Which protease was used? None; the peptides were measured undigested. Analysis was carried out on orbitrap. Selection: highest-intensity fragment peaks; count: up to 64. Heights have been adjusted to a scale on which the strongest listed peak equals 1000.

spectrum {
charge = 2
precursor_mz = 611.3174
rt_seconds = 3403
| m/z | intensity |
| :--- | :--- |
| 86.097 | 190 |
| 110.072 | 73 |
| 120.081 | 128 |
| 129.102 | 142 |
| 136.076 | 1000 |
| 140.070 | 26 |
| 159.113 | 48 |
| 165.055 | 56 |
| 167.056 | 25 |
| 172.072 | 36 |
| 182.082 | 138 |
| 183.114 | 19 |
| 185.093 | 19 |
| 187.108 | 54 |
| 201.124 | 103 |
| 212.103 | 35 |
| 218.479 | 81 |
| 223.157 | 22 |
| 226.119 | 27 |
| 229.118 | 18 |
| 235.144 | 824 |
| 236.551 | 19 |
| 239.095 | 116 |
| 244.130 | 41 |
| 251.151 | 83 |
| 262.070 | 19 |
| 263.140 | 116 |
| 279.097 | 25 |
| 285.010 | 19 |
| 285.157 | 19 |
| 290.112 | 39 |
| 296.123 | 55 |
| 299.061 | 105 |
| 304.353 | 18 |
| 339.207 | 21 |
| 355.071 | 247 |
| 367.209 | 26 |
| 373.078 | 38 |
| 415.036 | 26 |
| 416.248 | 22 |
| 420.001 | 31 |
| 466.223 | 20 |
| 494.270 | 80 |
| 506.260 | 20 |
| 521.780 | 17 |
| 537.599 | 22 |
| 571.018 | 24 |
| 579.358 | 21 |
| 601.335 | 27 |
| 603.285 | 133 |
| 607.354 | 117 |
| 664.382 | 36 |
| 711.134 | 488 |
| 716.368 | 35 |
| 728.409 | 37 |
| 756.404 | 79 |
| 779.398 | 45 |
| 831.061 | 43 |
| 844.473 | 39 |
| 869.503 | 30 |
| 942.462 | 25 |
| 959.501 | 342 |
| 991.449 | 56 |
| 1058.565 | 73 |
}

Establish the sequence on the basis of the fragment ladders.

Neutral precursor mass: 1220.620 Da, from m/z 611.3174 at charge 2+.

For the y series, read from the C-terminus and start from water plus a proton (19.018):
y1 182.082: +163.064 = Y
y2 296.123: +114.041 = N
y4 466.223: +170.100 = a gap consistent with A + V, or G + L/I
y5 603.285: +137.062 = H
y6 716.368: +113.083 = L/I
y7 844.473: +128.105 = K
y8 959.501: +115.028 = D
y9 1058.565: +99.064 = V
Interval from the last y ion to the full peptide (MH+): 163.06 = Y

Reading the b ions from the N-terminus, with a proton (1.007) as the start:
b2 263.140: +262.133 = a gap consistent with V + Y
b4 506.260: +243.120 = a gap consistent with D + K, or G + W, or R + S
b6 756.404: +250.144 = a gap consistent with H + L/I
b7 869.503: +113.099 = L/I
Mass difference, last b ion to MH+ minus H2O: 334.11 = a stretch of undetermined residues

From b 869.503, y 296.123 and the neutral mass: 57.01 = G

The matching peptide is YVDKIHIGNY; 1220.619 Da is its calculated mass. These steps cannot tell L from I.

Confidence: 99%
Marked peaks:
imm(Y)	136.076
a2	235.144
y8	959.501
imm(L/I)	86.097
y1	182.082
y5	603.285
b2	263.140
IH internal	251.151
DKIH internal	494.270
b6	756.404
y9	1058.565
imm(H)	110.072
y2	296.123
DK internal	244.130
y7	844.473
a6	728.409
GN internal	172.072
y6	716.368
b7	869.503
b5-18	601.335
y8-17	942.462
y2-17	279.097
IH-28 internal	223.157
b4	506.260
y4	466.223
IGN internal	285.157